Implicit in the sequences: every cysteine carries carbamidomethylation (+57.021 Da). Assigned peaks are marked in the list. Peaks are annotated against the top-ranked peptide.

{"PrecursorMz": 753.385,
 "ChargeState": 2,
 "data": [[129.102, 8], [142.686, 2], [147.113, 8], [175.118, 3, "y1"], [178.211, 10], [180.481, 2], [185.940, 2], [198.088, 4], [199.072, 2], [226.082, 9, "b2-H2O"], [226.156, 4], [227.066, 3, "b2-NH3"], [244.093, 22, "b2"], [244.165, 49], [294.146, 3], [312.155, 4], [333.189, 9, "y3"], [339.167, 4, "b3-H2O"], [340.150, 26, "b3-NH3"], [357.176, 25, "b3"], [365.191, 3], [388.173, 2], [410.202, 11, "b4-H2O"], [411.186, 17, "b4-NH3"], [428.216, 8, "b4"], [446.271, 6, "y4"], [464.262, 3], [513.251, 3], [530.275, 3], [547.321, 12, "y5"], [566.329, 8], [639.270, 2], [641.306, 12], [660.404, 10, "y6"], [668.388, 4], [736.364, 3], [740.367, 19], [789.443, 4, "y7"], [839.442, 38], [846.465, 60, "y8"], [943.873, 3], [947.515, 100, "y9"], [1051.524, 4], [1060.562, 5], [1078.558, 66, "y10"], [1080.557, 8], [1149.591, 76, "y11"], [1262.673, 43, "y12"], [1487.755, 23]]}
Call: QDLAMTGELTLTGR (confidence 99%)
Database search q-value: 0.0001 | Protein: Lon protease homolog, mitochondrial (LOC113493795, A0A7E5VH18) | Protein's organism: Trichoplusia ni | Precursor neutral mass: 1504.755 Da | Order not fixed by the main ion series: Q1-D2, T12-G13

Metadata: The study's record names Spodoptera frugiperda and Trichoplusia ni. Sample details: strain: High Five; material: cells; extract: tryptic peptides, high pH reversed-phase prefractionated; method: MaxQuant Andromeda peak list, HCD FTMS. Enzymatic digestion was performed using trypsin. Where isotope peaks gave a fragment's charge, it was converted to its singly charged m/z.